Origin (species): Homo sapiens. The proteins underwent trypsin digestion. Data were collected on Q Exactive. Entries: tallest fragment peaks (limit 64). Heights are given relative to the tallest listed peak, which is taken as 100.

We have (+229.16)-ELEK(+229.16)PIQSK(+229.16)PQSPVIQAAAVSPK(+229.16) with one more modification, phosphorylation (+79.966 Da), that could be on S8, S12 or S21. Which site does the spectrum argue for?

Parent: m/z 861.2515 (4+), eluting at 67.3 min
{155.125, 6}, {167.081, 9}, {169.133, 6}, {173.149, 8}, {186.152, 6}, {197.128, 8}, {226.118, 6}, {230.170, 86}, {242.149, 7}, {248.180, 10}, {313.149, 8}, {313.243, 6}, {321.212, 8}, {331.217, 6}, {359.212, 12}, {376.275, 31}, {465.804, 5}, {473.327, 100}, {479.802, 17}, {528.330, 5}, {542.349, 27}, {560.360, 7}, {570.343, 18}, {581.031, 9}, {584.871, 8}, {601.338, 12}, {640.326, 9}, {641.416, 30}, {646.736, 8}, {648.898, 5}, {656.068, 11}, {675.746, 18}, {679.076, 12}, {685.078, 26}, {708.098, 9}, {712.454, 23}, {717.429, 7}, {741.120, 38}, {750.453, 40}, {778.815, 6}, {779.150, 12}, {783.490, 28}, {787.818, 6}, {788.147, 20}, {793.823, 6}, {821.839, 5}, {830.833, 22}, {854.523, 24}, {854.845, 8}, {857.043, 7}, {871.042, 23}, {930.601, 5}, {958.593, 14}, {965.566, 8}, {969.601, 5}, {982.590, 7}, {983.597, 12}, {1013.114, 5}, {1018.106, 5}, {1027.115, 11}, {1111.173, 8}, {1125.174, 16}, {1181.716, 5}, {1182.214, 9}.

The peptide is (+229.16)-ELEK(+229.16)PIQSK(+229.16)PQSPVIQAAAVS(+79.97)PK(+229.16), with the modification on S21. S21 accounts for b12+++ at 685.078, b14+++ at 750.453 and b16+++ at 830.833, which S12 cannot do. Compatible with b12+++ at 685.078, b14+++ at 750.453 and b9++ at 871.042: S21. Not compatible: S8.

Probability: 99%
Interpreted peaks: {"376.275": "y1+", "473.327": "y2+", "640.326": "y3+", "359.212": "b1+", "601.338": "b3+", "958.593": "b4+", "479.802": "b4++", "528.330": "b5++", "584.871": "b6++", "648.898": "b7++", "871.042": "b9++", "581.031": "b9+++", "983.597": "b11++", "656.068": "b11+++", "1027.115": "b12++", "685.078": "b12+++", "717.429": "b13+++", "1125.174": "b14++", "750.453": "b14+++", "1181.716": "b15++", "788.147": "b15+++", "830.833": "b16+++", "542.349": "y3-H3PO4+", "641.416": "y4-H3PO4+", "321.212": "y4-H3PO4++", "712.454": "y5-H3PO4+", "783.490": "y6-H3PO4+", "982.590": "y8-H3PO4+", "1018.106": "b12-H2O++", "331.217": "a1+", "930.601": "a4+", "169.133": "int PV-CO", "197.128": "int PV", "226.118": "int PQ", "242.149": "int IQ", "313.149": "int PQS", "230.170": "cleaved tag", "1182.214": "b15++ iso1"}